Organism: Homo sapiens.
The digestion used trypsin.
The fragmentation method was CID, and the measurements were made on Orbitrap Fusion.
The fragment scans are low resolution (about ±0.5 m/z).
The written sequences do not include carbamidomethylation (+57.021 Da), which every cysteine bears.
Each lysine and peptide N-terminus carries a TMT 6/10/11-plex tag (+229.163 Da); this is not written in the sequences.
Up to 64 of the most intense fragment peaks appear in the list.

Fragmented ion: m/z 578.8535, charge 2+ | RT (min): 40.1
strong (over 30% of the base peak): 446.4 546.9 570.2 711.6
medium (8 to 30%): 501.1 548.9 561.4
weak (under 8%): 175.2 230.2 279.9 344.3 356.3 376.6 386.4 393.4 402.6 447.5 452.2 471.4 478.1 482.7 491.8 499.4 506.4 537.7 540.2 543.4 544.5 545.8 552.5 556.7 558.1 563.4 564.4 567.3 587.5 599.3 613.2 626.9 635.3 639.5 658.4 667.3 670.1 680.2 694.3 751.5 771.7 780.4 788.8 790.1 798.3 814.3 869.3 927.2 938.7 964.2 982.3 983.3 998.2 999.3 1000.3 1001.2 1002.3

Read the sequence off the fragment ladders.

Given a precursor m/z of 578.8535 and a charge of 2+, the neutral mass equals 1155.692 Da.

y series | from C-terminus | start H2O + H+ (19.018):
y1 175.2: +156.2 = R
y? 446.4: +271.2 = a gap, perhaps D + R
y? 561.4: +115.0 = D
y? 658.4: +97.0 = P
y? 771.7: +113.3 = L/I
The last y ion falls 385.0 short of MH+, which corresponds to R with the terminal +229.16

b series, read from the N-terminus, starting from a proton (1.007):
b1 386.4: +385.4 = R with the terminal +229.16
b? 711.6: +325.2 = a stretch that the mass alone does not identify

These singly charged ions give only part of the sequence: RLPD[271.2 Da]R. Any L could be I.

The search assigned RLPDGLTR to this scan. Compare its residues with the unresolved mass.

271.2 Da is GLT, whose residues add up to 271.153.
The whole peptide comes to 1155.693 Da, against 1155.692 measured.

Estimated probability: 95%
Peak labels:
| m/z | ion |
|---|---|
| 175.2 | y1 |
| 386.4 | b1 |
| 446.4 | y4 |
| 447.5 | y4+i |
| 543.4 | y5-18 |
| 544.5 | y5-18+i |
| 561.4 | y5 |
| 570.2 | precursor-18^2 |
| 658.4 | y6 |
| 711.6 | b4 |
| 771.7 | y7 |